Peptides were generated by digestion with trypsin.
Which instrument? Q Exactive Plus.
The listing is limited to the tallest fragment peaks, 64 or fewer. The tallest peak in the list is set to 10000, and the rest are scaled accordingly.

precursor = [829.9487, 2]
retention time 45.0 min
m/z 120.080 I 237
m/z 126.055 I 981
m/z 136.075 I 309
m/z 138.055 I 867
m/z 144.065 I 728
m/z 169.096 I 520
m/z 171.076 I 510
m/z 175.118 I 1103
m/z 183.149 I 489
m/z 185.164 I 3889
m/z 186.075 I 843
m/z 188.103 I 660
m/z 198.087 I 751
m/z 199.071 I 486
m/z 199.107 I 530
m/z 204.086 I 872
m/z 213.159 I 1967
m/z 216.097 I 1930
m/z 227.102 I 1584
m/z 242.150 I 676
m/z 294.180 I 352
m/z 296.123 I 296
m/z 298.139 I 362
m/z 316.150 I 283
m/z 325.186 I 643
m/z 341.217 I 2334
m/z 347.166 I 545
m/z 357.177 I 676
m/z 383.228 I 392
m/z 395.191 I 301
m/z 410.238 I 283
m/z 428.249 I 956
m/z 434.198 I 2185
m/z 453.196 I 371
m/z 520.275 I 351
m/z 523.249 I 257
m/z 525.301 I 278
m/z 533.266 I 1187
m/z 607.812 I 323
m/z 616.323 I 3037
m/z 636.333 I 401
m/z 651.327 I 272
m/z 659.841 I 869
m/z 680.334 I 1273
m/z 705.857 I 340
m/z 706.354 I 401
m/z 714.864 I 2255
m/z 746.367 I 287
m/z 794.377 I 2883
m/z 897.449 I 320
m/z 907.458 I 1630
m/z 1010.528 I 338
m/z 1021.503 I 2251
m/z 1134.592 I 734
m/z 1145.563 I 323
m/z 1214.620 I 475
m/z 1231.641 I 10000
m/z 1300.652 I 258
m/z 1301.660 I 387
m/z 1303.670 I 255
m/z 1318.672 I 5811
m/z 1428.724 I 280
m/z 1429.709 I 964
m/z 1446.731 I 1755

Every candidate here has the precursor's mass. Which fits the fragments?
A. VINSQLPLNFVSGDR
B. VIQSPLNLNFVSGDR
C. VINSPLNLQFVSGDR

B, VIQSPLNLNFVSGDR. Per candidate, the matched b and y ions number 9 for A, 18 for B and 7 for C.

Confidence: confident, 99%
Fragment annotation: 175.118 y1, 347.166 y3, 434.198 y4, 533.266 y5, 680.334 y6, 794.377 y7, 907.458 y8, 1021.503 y9, 1134.592 y10, 1231.641 y11, 616.323 y11²⁺, 1318.672 y12, 659.841 y12²⁺, 1446.731 y13, 213.159 b2, 341.217 b3, 428.249 b4, 525.301 b5, 1214.620 y11-NH3, 607.812 y11-NH3²⁺, 1300.652 y12-H2O, 651.327 y12-NH3²⁺, 1428.724 y13-H2O, 1429.709 y13-NH3, 714.864 y13-H2O²⁺, 410.238 b4-H2O, 185.164 a2, 188.103 int(QS-CO), 198.087 int(QS-H2O), 216.097 int(QS), 242.150 int(IQ), 325.186 int(PLN), 120.080 imm(F), 1301.660 y12-H2O M+1